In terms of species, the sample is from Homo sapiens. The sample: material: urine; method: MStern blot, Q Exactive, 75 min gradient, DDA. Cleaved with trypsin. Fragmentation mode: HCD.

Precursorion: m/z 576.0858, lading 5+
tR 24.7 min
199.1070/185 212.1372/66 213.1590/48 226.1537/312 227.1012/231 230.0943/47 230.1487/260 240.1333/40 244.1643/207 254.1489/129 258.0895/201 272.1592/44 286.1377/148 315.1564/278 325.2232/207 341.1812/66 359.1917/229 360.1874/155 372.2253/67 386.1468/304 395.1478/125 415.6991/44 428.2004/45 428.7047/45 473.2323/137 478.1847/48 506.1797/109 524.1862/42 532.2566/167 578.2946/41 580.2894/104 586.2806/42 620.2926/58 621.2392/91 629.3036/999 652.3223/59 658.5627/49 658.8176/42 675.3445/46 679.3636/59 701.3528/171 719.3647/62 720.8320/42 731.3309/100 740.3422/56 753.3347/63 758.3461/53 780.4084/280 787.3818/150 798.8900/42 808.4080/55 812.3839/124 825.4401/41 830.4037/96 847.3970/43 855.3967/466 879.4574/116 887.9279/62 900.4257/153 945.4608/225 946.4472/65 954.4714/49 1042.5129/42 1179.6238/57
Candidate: TKEPC[+57.0215]HPKVPEPC[+57.0215]HPKVPEPC[+57.0215]QPK [near certain, 99%]
Mods: carbamidomethylation on C5, carbamidomethylation on C13 and carbamidomethylation on C21
Formula: C125H198N36O36S3
Calculated monoisotopic mass: 2875.3932 Da
Intensity explained: 66%
Residues the ladder does not order: T1-K2, P4-H6, P7-V9, P10-E11, P12-H14, P15-K16, P23-K24
Peak annotations: 199.1070 (int. EP-CO); 212.1372 (b2-H2O); 226.1537 (y2-H2O); 227.1012 (int. EP); 230.0943 (int. PC[+57.0215]-CO); 230.1487 (b2); 244.1643 (y2); 258.0895 (int. PC[+57.0215]); 315.1564 (y5²⁺); 325.2232 (int. PKV); 341.1812 (b3-H2O); 359.1917 (b3); 372.2253 (y3); 386.1468 (int. PC[+57.0215]Q); 395.1478 (int. PC[+57.0215]H); 428.2004 (y7²⁺); 428.7047 (y7²⁺ M+1); 524.1862 (int. EPC[+57.0215]H); 532.2566 (y4); 620.2926 (int. PC[+57.0215]HPK); 621.2392 (int. PEPC[+57.0215]H); 629.3036 (y5); 652.3223 (b11²⁺); 719.3647 (int. PC[+57.0215]HPKV); 740.3422 (y6-H2O); 753.3347 (b6); 758.3461 (y6); 787.3818 (y13²⁺); 855.3967 (y7); 900.4257 (y15²⁺); 954.4714 (y8); 1179.6238 (y10)